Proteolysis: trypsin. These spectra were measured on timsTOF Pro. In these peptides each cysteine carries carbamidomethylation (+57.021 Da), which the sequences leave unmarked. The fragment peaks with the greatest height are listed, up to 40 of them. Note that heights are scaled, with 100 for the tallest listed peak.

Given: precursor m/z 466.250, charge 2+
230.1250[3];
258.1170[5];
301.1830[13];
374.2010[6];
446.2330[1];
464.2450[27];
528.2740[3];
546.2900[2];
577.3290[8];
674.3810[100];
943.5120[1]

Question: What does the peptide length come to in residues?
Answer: Length: 8 residues.

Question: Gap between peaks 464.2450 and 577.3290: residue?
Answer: The step is 113.0840; leucine or isoleucine (L/I) has residue mass 113.0841 and matches it.

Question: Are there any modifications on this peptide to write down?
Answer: No modification to report.

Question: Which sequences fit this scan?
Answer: AWPIYPGK (99%)

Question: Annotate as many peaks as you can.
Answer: 674.3810 y6, 464.2450 y4, 301.1830 y3, 577.3290 y5, 230.1250 a2

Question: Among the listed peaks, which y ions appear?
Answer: y3, y4, y5 and y6.

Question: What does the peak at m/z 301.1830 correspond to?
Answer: That's y3 at m/z 301.1830, in other words the last 3 residues (PGK), charge 1+.

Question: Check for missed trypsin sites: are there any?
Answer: Missed sites: 0.